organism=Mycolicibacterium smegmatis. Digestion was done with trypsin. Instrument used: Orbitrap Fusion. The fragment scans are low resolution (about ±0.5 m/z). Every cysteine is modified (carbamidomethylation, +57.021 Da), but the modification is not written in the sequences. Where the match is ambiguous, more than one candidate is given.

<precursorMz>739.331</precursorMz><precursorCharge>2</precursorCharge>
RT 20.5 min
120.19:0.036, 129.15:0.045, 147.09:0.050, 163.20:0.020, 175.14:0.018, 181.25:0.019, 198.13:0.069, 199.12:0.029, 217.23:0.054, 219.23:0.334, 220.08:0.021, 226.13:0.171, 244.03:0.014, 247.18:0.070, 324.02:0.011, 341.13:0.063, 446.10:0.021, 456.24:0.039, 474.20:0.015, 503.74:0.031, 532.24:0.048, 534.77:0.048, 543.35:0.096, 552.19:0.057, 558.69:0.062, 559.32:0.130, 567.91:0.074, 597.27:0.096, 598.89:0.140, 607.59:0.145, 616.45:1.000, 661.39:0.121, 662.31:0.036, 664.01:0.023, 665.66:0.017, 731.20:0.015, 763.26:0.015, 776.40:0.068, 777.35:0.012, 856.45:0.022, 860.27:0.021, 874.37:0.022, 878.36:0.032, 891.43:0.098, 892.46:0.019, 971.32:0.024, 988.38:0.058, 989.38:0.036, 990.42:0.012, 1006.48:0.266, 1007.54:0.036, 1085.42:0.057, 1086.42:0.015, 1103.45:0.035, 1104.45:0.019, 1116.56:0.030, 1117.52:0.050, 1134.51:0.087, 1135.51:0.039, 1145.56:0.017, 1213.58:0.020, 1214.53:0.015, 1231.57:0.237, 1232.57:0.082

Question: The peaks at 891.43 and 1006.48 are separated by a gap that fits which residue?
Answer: Gap 115.05: aspartate (D), residue mass 115.03.

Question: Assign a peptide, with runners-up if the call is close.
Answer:
- FVPQDDDERNDK | 99%

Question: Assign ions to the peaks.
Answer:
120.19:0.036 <n/a>, 129.15:0.045 <y1-H2O+>, 147.09:0.050 <y1+>, 163.20:0.020 <n/a>, 175.14:0.018 <n/a>, 181.25:0.019 <n/a>, 198.13:0.069 <n/a>, 199.12:0.029 <n/a>, 217.23:0.054 <n/a>, 219.23:0.334 <a2+>, 220.08:0.021 <n/a>, 226.13:0.171 <n/a>, 244.03:0.014 <n/a>, 247.18:0.070 <b2+>, 324.02:0.011 <n/a>, 341.13:0.063 <n/a>, 446.10:0.021 <n/a>, 456.24:0.039 <n/a>, 474.20:0.015 <n/a>, 503.74:0.031 <y8++>, 532.24:0.048 <y4+>, 534.77:0.048 <n/a>, 543.35:0.096 <n/a>, 552.19:0.057 <n/a>, 558.69:0.062 <n/a>, 559.32:0.130 <a5+>, 567.91:0.074 <y9++>, 597.27:0.096 <n/a>, 598.89:0.140 <n/a>, 607.59:0.145 <y10-H2O++>, 616.45:1.000 <y10++>, 661.39:0.121 <y5+>, 662.31:0.036 <y5+ isotope>, 664.01:0.023 <n/a>, 665.66:0.017 <n/a>, 731.20:0.015 <n/a>, 763.26:0.015 <n/a>, 776.40:0.068 <y6+>, 777.35:0.012 <y6+ isotope>, 856.45:0.022 <n/a>, 860.27:0.021 <n/a>, 874.37:0.022 <y7-NH3+>, 878.36:0.032 <n/a>, 891.43:0.098 <y7+>, 892.46:0.019 <y7+ isotope>, 971.32:0.024 <n/a>, 988.38:0.058 <y8-H2O+>, 989.38:0.036 <n/a>, 990.42:0.012 <n/a>, 1006.48:0.266 <y8+>, 1007.54:0.036 <y8+ isotope>, 1085.42:0.057 <b9-NH3+>, 1086.42:0.015 <b9-NH3+ isotope>, 1103.45:0.035 <n/a>, 1104.45:0.019 <n/a>, 1116.56:0.030 <y9-H2O+>, 1117.52:0.050 <y9-NH3+>, 1134.51:0.087 <y9+>, 1135.51:0.039 <y9+ isotope>, 1145.56:0.017 <n/a>, 1213.58:0.020 <y10-H2O+>, 1214.53:0.015 <n/a>, 1231.57:0.237 <y10+>, 1232.57:0.082 <y10+ isotope>

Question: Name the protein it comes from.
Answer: 6-phosphogluconolactonase (pgl, A0QWX6), residues 75 to 86.

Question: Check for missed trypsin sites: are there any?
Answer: 1, located after R9.